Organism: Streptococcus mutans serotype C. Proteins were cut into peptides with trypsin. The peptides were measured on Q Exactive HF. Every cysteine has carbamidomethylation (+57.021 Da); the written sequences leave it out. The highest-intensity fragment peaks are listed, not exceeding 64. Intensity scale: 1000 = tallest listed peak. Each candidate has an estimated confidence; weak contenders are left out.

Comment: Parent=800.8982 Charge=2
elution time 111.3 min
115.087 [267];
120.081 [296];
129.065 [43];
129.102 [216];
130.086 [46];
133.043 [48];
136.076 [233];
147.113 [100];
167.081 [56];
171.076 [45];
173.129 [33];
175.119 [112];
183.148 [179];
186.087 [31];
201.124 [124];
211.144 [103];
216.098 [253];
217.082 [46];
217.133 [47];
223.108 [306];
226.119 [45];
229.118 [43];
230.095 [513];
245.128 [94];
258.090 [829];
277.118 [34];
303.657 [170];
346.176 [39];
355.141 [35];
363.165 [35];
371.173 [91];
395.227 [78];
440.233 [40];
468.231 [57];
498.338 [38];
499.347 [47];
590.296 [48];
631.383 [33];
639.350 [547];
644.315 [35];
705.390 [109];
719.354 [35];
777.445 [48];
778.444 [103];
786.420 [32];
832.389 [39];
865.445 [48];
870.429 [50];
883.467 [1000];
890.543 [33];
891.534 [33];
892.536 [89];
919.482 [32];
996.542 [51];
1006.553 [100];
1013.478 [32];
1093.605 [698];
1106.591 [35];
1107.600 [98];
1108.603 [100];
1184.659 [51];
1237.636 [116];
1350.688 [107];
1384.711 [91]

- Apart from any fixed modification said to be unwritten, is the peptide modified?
  Nope.

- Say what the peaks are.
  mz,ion
120.081,imm(F)
129.102,y1-H2O
130.086,y1-NH3
133.043,imm(C(cam))
136.076,imm(Y)
147.113,y1
183.148,int PI-CO
211.144,int PI
217.133,int PF-CO
223.108,a2
230.095,int PC-CO
245.128,int PF
258.090,int PC
346.176,int PFT
355.141,int PCP
371.173,int CPI
395.227,y3
590.296,int PFPFT
639.350,y5
786.420,y6
883.467,y7
996.542,y8
1093.605,y9
1350.688,y11

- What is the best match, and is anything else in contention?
  SYPCPIPFPFTFK (99%)

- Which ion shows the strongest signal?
  The signal at m/z 883.467 corresponds to y7, namely the last 7 residues (PFPFTFK), charge 1+.

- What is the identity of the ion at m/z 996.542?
  Ion y8 is the peak at m/z 996.542: the last 8 residues (IPFPFTFK), charge 1+.